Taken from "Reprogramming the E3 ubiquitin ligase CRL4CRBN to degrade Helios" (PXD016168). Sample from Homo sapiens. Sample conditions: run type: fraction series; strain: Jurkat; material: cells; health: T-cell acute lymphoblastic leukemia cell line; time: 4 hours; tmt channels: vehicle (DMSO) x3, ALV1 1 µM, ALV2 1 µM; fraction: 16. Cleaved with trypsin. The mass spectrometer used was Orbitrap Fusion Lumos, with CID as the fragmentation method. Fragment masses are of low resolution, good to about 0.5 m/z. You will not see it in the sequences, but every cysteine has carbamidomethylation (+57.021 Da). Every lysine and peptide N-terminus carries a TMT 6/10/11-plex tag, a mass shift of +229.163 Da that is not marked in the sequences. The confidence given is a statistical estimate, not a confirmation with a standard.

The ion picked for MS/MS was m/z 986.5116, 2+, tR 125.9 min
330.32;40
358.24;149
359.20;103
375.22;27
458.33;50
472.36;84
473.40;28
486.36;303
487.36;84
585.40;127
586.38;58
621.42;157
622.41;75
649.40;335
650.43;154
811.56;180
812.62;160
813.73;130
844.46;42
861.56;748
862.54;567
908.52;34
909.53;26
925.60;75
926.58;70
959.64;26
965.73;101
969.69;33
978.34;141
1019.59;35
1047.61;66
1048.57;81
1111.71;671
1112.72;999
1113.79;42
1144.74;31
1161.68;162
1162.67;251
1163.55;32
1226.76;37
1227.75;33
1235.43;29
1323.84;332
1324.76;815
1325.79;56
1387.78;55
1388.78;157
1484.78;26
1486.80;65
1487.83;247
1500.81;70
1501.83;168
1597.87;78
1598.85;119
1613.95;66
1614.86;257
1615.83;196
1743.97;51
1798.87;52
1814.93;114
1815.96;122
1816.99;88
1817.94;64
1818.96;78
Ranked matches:
#1 QQYPDWNPEILPSR: 99%
PTMs: only the fixed ones | Formula: C87[13C]4H135N22[15N]O26 | Error: +1.7 ppm | Explained intensity: 50% | Bond coverage: 10 of 13 | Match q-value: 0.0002 | Stretches of unproven order: P8-E9, P12-R14
Peaks accounted for: {"y4": 472.36, "y5": 585.40, "y7": 811.56, "y8": 925.60, "y9": 1111.71, "y10": 1226.76, "y11": 1323.84, "y12": 1486.80, "y13": 1614.86, "b1": 358.24, "b2": 486.36, "b3": 649.40, "b5": 861.56, "b6": 1047.61, "b7": 1161.68, "b9": 1387.78, "b10": 1500.81, "b11": 1613.95, "y8-17": 908.52, "y13-17": 1597.87, "b5-17": 844.46, "b7-17": 1144.74, "a1": 330.32, "a2": 458.33, "a3": 621.42, "a6": 1019.59, "prec-17^2+": 978.34, "y4 isotope": 473.40, "b2 isotope": 487.36, "y5 isotope": 586.38, "b3 isotope": 650.43, "y10 isotope": 1227.75, "y13 isotope": 1615.83}